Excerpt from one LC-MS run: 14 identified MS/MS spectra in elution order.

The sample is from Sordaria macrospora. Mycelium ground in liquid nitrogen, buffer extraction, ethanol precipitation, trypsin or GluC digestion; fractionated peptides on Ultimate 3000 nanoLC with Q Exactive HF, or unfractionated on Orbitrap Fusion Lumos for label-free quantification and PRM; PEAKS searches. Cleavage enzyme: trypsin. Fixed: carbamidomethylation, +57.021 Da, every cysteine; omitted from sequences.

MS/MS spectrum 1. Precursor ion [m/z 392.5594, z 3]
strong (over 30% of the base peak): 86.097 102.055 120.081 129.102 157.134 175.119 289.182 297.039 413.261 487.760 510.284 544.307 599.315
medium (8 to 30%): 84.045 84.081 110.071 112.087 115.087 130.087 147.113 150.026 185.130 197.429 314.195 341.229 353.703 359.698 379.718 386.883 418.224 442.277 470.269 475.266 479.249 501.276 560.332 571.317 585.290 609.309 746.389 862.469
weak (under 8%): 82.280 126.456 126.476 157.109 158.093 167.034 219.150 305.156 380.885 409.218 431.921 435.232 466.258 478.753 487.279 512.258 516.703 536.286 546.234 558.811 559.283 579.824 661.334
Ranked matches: {"ALREEFVRR": "secure, 99%"}
Chemical formula: C51H86N18O14 | Matched intensity: 67% | Protein match: Succinate--CoA ligase [ADP-forming] subunit alpha, mitochondrial (SMACR_03928, A0A8S9A0M0) | Location: 322-330 | Measured neutral mass: 1174.656 Da
Peak labels: 175.119 -> y1; 289.182 -> y4^2; 353.703 -> y5^2; 418.224 -> y6^2; 185.130 -> b2; 341.229 -> b3; 470.269 -> b4; 599.315 -> b5; 746.389 -> b6; 501.276 -> b8^2; 157.109 -> y1-18; 158.093 -> y1-17; 314.195 -> y2-17; 413.261 -> y3-17; 560.332 -> y4-17; 409.218 -> y6-18^2; 487.760 -> y7-17^2; 544.307 -> y8-17^2; 157.134 -> a2; 442.277 -> a4; 571.317 -> a5; 386.883 -> precursor-17^3; 84.045 -> Imm-E-18; 86.097 -> Imm-L/I; 102.055 -> Imm-E; 112.087 -> Imm-R-17; 120.081 -> Imm-F

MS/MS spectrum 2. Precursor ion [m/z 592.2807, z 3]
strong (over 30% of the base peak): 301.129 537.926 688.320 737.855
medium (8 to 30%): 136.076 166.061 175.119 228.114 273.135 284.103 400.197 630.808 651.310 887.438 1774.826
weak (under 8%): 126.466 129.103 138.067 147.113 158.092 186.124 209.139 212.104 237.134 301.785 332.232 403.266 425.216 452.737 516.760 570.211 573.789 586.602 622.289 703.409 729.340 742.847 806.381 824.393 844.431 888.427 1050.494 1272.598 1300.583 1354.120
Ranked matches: {"YHVDNNQPRPESYR": "secure, 99%"}
Chemical formula: C76H111N25O25 | Matched intensity: 83% | Protein match: Trehalase (SMACR_00220, A0A8S9A3Y8) | Location: 283-296 | Measured neutral mass: 1773.820 Da
Peak labels: 175.119 -> y1; 425.216 -> y3; 651.310 -> y5; 452.737 -> y7^2; 516.760 -> y8^2; 573.789 -> y9^2; 630.808 -> y10^2; 688.320 -> y11^2; 737.855 -> y12^2; 806.381 -> y13^2; 537.926 -> y13^3; 301.129 -> b2; 400.197 -> b3; 158.092 -> y1-17; 887.438 -> y7-17; 622.289 -> y10-17^2; 729.340 -> y12-17^2; 273.135 -> a2; 586.602 -> precursor-17^3; 1774.826 -> precursor; 209.139 -> internal HV-28; 237.134 -> internal HV; 136.076 -> Imm-Y

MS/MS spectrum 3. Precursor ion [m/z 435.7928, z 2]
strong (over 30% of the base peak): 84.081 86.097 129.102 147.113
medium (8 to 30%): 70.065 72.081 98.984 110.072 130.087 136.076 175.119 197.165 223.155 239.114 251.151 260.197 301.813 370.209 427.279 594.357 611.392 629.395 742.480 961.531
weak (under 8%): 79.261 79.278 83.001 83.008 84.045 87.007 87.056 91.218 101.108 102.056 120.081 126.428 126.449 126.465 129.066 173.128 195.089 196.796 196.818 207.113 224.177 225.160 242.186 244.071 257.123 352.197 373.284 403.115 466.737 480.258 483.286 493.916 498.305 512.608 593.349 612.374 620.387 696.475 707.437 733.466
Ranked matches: {"KLQQLLK": "secure, 99%"}
Chemical formula: C40H75N11O10 | Matched intensity: 66% | Protein match: Chromatin remodeling complex subunit (SMACR_09332, A0A8S8ZGI1) | Location: 250-256 | Measured neutral mass: 869.571 Da
Peak labels: 147.113 -> y1; 260.197 -> y2; 373.284 -> y3; 629.395 -> y5; 742.480 -> y6; 242.186 -> b2; 498.305 -> b4; 611.392 -> b5; 129.102 -> y1-18; 130.087 -> y1-17; 612.374 -> y5-17; 224.177 -> b2-18; 225.160 -> b2-17; 594.357 -> b5-17; 707.437 -> b6-17; 101.108 -> a1; 427.279 -> precursor-17^2; 370.209 -> internal LQQ; 84.045 -> Imm-Q-17; 84.081 -> Imm-K-17; 86.097 -> Imm-L/I

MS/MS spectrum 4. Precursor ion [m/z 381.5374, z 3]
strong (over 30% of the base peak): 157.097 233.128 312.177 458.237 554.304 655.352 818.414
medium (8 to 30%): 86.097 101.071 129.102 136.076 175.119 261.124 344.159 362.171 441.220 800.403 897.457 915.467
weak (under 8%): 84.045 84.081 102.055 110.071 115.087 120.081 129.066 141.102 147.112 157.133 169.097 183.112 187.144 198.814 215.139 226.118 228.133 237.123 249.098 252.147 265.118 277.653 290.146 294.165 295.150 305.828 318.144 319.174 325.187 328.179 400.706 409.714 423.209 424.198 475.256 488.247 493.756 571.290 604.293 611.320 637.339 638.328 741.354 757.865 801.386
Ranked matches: {"VGAPYTLEHR": "secure, 99%"}
Chemical formula: C51H79N15O15 | Matched intensity: 95% | Protein match: Inorganic pyrophosphatase (SMACR_00229, A0A8S9A903) | Location: 99-108 | Measured neutral mass: 1141.590 Da
Peak labels: 175.119 -> y1; 312.177 -> y2; 441.220 -> y3; 554.304 -> y4; 277.653 -> y4^2; 655.352 -> y5; 328.179 -> y5^2; 818.414 -> y6; 409.714 -> y6^2; 915.467 -> y7; 458.237 -> y7^2; 305.828 -> y7^3; 493.756 -> y8^2; 157.097 -> b2; 228.133 -> b3; 325.187 -> b4; 488.247 -> b5; 294.165 -> y2-18; 295.150 -> y2-17; 423.209 -> y3-18; 637.339 -> y5-18; 638.328 -> y5-17; 319.174 -> y5-18^2; 800.403 -> y6-18; 801.386 -> y6-17; 400.706 -> y6-18^2; 897.457 -> y7-18; 571.290 -> b6-18; 129.102 -> a2; 101.071 -> internal GA-28; 129.066 -> internal GA; 141.102 -> internal AP-28; 169.097 -> internal AP; 187.144 -> internal TL-28; 215.139 -> internal TL; 226.118 -> internal GAP; 233.128 -> internal PY-28; 237.123 -> internal YT-28; 261.124 -> internal PY; 265.118 -> internal YT; 344.159 -> internal PYT-18; 362.171 -> internal PYT; 475.256 -> internal PYTL; 604.293 -> internal PYTLE; 741.354 -> internal PYTLEH; 84.045 -> Imm-E-18; 86.097 -> Imm-L/I; 102.055 -> Imm-E; 110.071 -> Imm-H; 136.076 -> Imm-Y

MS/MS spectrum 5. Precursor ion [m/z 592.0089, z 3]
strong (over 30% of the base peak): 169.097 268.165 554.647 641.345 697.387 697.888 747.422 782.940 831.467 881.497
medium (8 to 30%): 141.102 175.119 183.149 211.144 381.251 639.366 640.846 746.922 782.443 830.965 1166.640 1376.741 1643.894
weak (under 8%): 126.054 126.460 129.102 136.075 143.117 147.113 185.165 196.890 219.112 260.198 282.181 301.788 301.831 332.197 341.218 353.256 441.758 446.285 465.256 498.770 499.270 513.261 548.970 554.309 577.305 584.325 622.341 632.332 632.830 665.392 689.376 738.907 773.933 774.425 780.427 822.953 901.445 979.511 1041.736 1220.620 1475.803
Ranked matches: {"IPAVINGLDNKPPNRR": "secure, 99%"}
Chemical formula: C77H132N26O22 | Matched intensity: 39% | Protein match: AMP-dependent synthetase/ligase domain-containing protein (SMACR_01764, A0A8S9A0U6) | Location: 37-52 | Measured neutral mass: 1773.005 Da
Peak labels: 175.119 -> y1; 639.366 -> y5; 881.497 -> y7; 498.770 -> y8^2; 1166.640 -> y10; 640.846 -> y11^2; 697.387 -> y12^2; 746.922 -> y13^2; 782.443 -> y14^2; 830.965 -> y15^2; 554.309 -> y15^3; 211.144 -> b2; 282.181 -> b3; 381.251 -> b4; 665.392 -> b7; 622.341 -> y5-17; 979.511 -> y8-17; 632.332 -> y11-17^2; 1376.741 -> y12-17; 1475.803 -> y13-17; 773.933 -> y14-17^2; 1643.894 -> y15-17; 183.149 -> a2; 353.256 -> a4; 268.165 -> internal PAV; 465.256 -> internal PPNR

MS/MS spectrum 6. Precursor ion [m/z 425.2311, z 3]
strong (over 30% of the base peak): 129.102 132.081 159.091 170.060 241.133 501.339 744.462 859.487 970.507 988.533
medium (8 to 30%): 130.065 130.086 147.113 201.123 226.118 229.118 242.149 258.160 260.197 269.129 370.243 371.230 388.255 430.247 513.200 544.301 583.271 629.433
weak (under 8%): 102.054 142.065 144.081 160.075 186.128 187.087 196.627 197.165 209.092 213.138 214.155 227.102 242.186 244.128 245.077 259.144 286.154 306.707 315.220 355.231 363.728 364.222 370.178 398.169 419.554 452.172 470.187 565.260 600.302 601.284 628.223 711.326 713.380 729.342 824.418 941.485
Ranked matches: {"WVEDDKLQLK": "secure, 99%"}
Chemical formula: C58H92N14O18 | Matched intensity: 59% | Protein match: Porphobilinogen deaminase (SMACR_07975, A0A8S8ZMP3) | Location: 265-274 | Measured neutral mass: 1272.671 Da
Peak labels: 147.113 -> y1; 260.197 -> y2; 388.255 -> y3; 501.339 -> y4; 629.433 -> y5; 315.220 -> y5^2; 744.462 -> y6; 859.487 -> y7; 430.247 -> y7^2; 988.533 -> y8; 544.301 -> y9^2; 286.154 -> b2; 129.102 -> y1-18; 130.086 -> y1-17; 242.186 -> y2-18; 370.243 -> y3-18; 371.230 -> y3-17; 306.707 -> y5-17^2; 363.728 -> y6-18^2; 364.222 -> y6-17^2; 258.160 -> a2; 419.554 -> precursor-17^3; 201.123 -> internal VE-28; 214.155 -> internal LQ-28; 229.118 -> internal VE; 242.149 -> internal LQ; 244.128 -> internal DK; 245.077 -> internal ED; 355.231 -> internal LQL; 102.054 -> Imm-E; 159.091 -> Imm-W

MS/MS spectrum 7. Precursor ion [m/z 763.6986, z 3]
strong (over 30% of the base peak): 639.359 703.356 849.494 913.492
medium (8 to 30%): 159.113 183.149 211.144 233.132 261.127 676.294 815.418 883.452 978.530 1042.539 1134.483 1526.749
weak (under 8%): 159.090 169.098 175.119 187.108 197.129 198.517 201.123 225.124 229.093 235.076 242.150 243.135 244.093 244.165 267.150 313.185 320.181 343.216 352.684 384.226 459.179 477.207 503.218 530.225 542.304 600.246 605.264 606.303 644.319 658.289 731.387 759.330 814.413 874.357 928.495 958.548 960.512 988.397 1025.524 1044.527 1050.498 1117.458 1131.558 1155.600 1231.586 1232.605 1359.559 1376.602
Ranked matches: {"M(ox)LTDQATNNELEPLPGM(ox)NIR": "secure, 99%"}
Chemical formula: C94H157N27O35S2 | Matched intensity: 74% | Protein match: DNA-directed RNA polymerase subunit (SMACR_05005, A0A8S9A4X7) | Location: 706-725 | Measured neutral mass: 2288.074 Da
Peak labels: 175.119 -> y1; 606.303 -> y5; 703.356 -> y6; 913.492 -> y8; 1042.539 -> y9; 261.127 -> b2; 477.207 -> b4; 605.264 -> b5; 676.294 -> b6; 1134.483 -> b10; 1376.602 -> b12; 542.304 -> y5-64; 639.359 -> y6-64; 849.494 -> y8-64; 1025.524 -> y9-17; 197.129 -> b2-64; 658.289 -> b6-18; 759.330 -> b7-18; 874.357 -> b8-17; 988.397 -> b9-17; 1117.458 -> b10-17; 1359.559 -> b12-17; 233.132 -> a2; 183.149 -> internal PL-28; 211.144 -> internal PL; 225.124 -> internal EL-18; 229.093 -> internal NN; 243.135 -> internal EL; 244.093 -> internal DQ

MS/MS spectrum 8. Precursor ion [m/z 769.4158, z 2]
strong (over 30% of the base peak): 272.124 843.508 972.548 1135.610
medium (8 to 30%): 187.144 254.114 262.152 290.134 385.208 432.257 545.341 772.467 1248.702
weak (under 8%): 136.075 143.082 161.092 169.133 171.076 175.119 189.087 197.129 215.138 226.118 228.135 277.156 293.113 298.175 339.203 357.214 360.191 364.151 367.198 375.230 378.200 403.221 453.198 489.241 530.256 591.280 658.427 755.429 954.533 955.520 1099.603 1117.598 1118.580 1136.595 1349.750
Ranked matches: {"STTIYEANILGISR": "secure, 99%"}
Chemical formula: C67H112N18O23 | Matched intensity: 90% | Protein match: Hypervirulence associated protein TUDOR domain-containing protein (SMACR_12085, A0A8S8ZD80) | Location: 66-79 | Measured neutral mass: 1536.817 Da
Peak labels: 175.119 -> y1; 262.152 -> y2; 375.230 -> y3; 432.257 -> y4; 545.341 -> y5; 658.427 -> y6; 772.467 -> y7; 843.508 -> y8; 972.548 -> y9; 1135.610 -> y10; 1248.702 -> y11; 1349.750 -> y12; 189.087 -> b2; 290.134 -> b3; 403.221 -> b4; 954.533 -> y9-18; 955.520 -> y9-17; 1117.598 -> y10-18; 1118.580 -> y10-17; 171.076 -> b2-18; 272.124 -> b3-18; 385.208 -> b4-18; 161.092 -> a2; 187.144 -> internal TI-28; 197.129 -> internal TI-18; 215.138 -> internal TI; 228.135 -> internal NI; 277.156 -> internal IY; 293.113 -> internal YE; 360.191 -> internal TIY-18; 364.151 -> internal YEA; 378.200 -> internal TIY; 136.075 -> Imm-Y

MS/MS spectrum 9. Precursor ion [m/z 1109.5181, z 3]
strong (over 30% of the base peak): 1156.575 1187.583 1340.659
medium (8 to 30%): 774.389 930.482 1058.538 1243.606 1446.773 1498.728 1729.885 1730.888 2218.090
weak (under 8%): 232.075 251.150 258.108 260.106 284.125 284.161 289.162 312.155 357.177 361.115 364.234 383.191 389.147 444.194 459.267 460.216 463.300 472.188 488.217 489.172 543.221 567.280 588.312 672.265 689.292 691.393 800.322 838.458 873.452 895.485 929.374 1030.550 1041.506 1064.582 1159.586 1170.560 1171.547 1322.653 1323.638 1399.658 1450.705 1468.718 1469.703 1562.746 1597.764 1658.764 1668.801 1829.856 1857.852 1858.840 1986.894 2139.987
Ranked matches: {"LHLVNNFGYEPDVCAEQPSPEGVWEGINR": "secure, 99%"}
Chemical formula: C147H216N40O47S | Matched intensity: 79% | Protein match: Tetrapyrrole biosynthesis uroporphyrinogen III synthase domain-containing protein (SMACR_03490, A0A8S8ZJ85) | Location: 268-296 | Measured neutral mass: 3325.532 Da
Peak labels: 289.162 -> y2; 459.267 -> y4; 588.312 -> y5; 774.389 -> y6; 873.452 -> y7; 930.482 -> y8; 1156.575 -> y10; 1243.606 -> y11; 1340.659 -> y12; 1468.718 -> y13; 1597.764 -> y14; 1668.801 -> y15; 2139.987 -> y19; 251.150 -> b2; 364.234 -> b3; 463.300 -> b4; 691.393 -> b6; 838.458 -> b7; 895.485 -> b8; 1058.538 -> b9; 1187.583 -> b10; 1399.658 -> b12; 1498.728 -> b13; 1658.764 -> b14; 1858.840 -> b16; 1986.894 -> b17; 1322.653 -> y12-18; 1323.638 -> y12-17; 1450.705 -> y13-18; 1041.506 -> b9-17; 1170.560 -> b10-17; 1030.550 -> a9; 1159.586 -> a10; 232.075 -> internal CA; 258.108 -> internal EQ; 260.106 -> internal VC; 284.125 -> internal PEG; 312.155 -> internal PDV; 361.115 -> internal CAE; 383.191 -> internal PEGV; 472.188 -> internal PDVC; 543.221 -> internal PDVCA; 567.280 -> internal PSPEGV; 672.265 -> internal PDVCAE

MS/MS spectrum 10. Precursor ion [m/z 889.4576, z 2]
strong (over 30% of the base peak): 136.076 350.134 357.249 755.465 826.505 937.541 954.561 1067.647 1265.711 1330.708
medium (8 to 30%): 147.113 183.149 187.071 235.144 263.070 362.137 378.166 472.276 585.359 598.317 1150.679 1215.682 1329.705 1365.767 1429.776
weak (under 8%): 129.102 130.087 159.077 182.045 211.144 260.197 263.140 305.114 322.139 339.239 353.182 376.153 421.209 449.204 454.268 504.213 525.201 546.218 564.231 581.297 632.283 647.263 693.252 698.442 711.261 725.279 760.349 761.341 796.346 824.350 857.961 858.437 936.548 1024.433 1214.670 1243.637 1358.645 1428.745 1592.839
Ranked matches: {"GEYVDM(ox)IQAGILDPLK": "secure, 99%"}
Chemical formula: C79H128N18O26S | Matched intensity: 91% | Protein match: Heat shock protein 60 (SMACR_02337, A0A8S8ZTK5) | Location: 511-526 | Measured neutral mass: 1776.901 Da
Peak labels: 147.113 -> y1; 260.197 -> y2; 357.249 -> y3; 472.276 -> y4; 585.359 -> y5; 698.442 -> y6; 755.465 -> y7; 826.505 -> y8; 954.561 -> y9; 1067.647 -> y10; 1214.670 -> y11; 1329.705 -> y12; 187.071 -> b2; 350.134 -> b3; 449.204 -> b4; 564.231 -> b5; 711.261 -> b6; 824.350 -> b7; 129.102 -> y1-18; 130.087 -> y1-17; 339.239 -> y3-18; 454.268 -> y4-18; 936.548 -> y9-18; 937.541 -> y9-17; 1150.679 -> y11-64; 1265.711 -> y12-64; 546.218 -> b5-18; 647.263 -> b6-64; 693.252 -> b6-18; 760.349 -> b7-64; 159.077 -> a2; 322.139 -> a3; 421.209 -> a4; 183.149 -> internal PL-28; 211.144 -> internal PL; 235.144 -> internal YV-28; 263.070 -> internal DM(ox); 263.140 -> internal YV; 362.137 -> internal VDM(ox); 376.153 -> internal DM(ox)I; 378.166 -> internal YVD; 504.213 -> internal DM(ox)IQ; 525.201 -> internal YVDM(ox); 136.076 -> Imm-Y; 1330.708 -> y12 iso1

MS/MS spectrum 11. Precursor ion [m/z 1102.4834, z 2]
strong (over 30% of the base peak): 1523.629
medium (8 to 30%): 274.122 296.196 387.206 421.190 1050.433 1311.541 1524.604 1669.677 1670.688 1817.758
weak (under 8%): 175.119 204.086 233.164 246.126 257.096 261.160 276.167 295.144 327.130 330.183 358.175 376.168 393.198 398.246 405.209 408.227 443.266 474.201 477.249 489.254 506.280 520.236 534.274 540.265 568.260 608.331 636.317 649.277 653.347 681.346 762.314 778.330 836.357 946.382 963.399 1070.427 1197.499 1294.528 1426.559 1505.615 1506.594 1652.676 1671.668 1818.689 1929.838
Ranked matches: {"LCLFFPDNFSQGEEDETR": "secure, 99%"}
Chemical formula: C96H138N24O34S | Matched intensity: 80% | Protein match: PITH domain-containing protein (SMACR_06742, A0A8S8ZSE7) | Location: 158-175 | Measured neutral mass: 2202.952 Da
Peak labels: 175.119 -> y1; 276.167 -> y2; 405.209 -> y3; 520.236 -> y4; 649.277 -> y5; 963.399 -> y8; 1050.433 -> y9; 1197.499 -> y10; 1311.541 -> y11; 1426.559 -> y12; 1523.629 -> y13; 762.314 -> y13^2; 1670.688 -> y14; 1817.758 -> y15; 274.122 -> b2; 387.206 -> b3; 534.274 -> b4; 681.346 -> b5; 946.382 -> y8-17; 1294.528 -> y11-17; 1505.615 -> y13-18; 1506.594 -> y13-17; 1652.676 -> y14-18; 246.126 -> a2; 506.280 -> a4; 653.347 -> a5; 233.164 -> internal LF-28; 261.160 -> internal LF; 295.144 -> internal FF; 327.130 -> internal PDN; 408.227 -> internal LFF; 421.190 -> internal CLF; 474.201 -> internal FPDN; 568.260 -> internal CLFF

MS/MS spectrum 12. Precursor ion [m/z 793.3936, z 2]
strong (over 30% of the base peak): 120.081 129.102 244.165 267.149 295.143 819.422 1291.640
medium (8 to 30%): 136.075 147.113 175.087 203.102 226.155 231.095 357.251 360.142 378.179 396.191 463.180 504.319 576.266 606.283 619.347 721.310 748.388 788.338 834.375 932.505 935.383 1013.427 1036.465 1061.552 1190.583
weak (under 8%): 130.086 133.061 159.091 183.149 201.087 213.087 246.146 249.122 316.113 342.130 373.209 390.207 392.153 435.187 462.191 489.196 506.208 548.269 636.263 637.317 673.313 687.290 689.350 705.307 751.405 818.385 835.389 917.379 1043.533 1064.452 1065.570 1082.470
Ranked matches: {"FFTEELAEDFIPK": "secure, 99%"}
Chemical formula: C76H108N14O23 | Matched intensity: 74% | Protein match: Dynein heavy chain, cytoplasmic (SMACR_00761, A0A8S9A2I0) | Location: 3960-3972 | Measured neutral mass: 1584.773 Da
Peak labels: 147.113 -> y1; 244.165 -> y2; 357.251 -> y3; 504.319 -> y4; 619.347 -> y5; 748.388 -> y6; 819.422 -> y7; 932.505 -> y8; 1061.552 -> y9; 1190.583 -> y10; 1291.640 -> y11; 295.143 -> b2; 396.191 -> b3; 1082.470 -> b9; 129.102 -> y1-18; 130.086 -> y1-17; 226.155 -> y2-18; 1043.533 -> y9-18; 637.317 -> y11-18^2; 378.179 -> b3-18; 636.263 -> b5-18; 1064.452 -> b9-18; 267.149 -> a2; 201.087 -> internal AE; 203.102 -> internal TE-28; 213.087 -> internal TE-18; 231.095 -> internal TE; 249.122 -> internal FT; 316.113 -> internal AED; 342.130 -> internal TEE-18; 360.142 -> internal TEE; 463.180 -> internal AEDF; 120.081 -> Imm-F

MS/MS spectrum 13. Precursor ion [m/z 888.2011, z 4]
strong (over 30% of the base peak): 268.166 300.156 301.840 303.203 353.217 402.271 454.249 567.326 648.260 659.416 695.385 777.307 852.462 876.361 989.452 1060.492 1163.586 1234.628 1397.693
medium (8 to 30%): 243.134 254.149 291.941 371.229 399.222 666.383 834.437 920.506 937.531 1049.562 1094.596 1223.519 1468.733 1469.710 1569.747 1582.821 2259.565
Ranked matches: {"ELGVPAVWLQPGTYNDEVLAYANENFGTVVVGK": "probable, 90%"}
Chemical formula: C163H245N39O50 | Matched intensity: 62% | Protein match: CoA-binding domain-containing protein (SMACR_04741, A0A8S9A8U0) | Location: 150-182 | Measured neutral mass: 3548.775 Da
Peak labels: 303.203 -> y3; 402.271 -> y4; 659.416 -> y7; 920.506 -> y9; 1049.562 -> y10; 1163.586 -> y11; 1234.628 -> y12; 1397.693 -> y13; 1468.733 -> y14; 243.134 -> b2; 300.156 -> b3; 399.222 -> b4; 666.383 -> b7; 852.462 -> b8; 834.437 -> b8-18; 371.229 -> a4; 254.149 -> internal GVP; 268.166 -> internal VPA; 567.326 -> internal PAVWL; 648.260 -> internal PGTYND; 695.385 -> internal PAVWLQ

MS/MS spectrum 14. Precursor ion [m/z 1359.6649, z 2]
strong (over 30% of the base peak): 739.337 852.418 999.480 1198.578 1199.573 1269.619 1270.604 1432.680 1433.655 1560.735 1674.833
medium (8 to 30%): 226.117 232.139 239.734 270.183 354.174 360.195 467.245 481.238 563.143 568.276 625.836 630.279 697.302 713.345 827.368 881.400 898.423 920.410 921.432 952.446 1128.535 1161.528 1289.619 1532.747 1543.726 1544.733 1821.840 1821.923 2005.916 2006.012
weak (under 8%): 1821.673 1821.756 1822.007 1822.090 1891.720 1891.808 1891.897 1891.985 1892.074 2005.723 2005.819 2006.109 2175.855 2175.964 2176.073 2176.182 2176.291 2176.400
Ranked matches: {"AGVDEAGLNAFLQYAAQFLGNSGNYK": "secure, 99%"}
Chemical formula: C122H180N32O39 | Matched intensity: 50% | Protein match: Dipeptidyl peptidase 3 (SMACR_04358, A0A8S9A2N1) | Location: 148-173 | Measured neutral mass: 2717.315 Da
Peak labels: 481.238 -> y4; 568.276 -> y5; 739.337 -> y7; 852.418 -> y8; 999.480 -> y9; 1198.578 -> y11; 1269.619 -> y12; 1432.680 -> y13; 1560.735 -> y14; 2176.073 -> y20; 713.345 -> b8; 898.423 -> b10; 1543.726 -> y14-17; 881.400 -> b10-17; 1199.573 -> y11 iso1; 1544.733 -> y14-17 iso1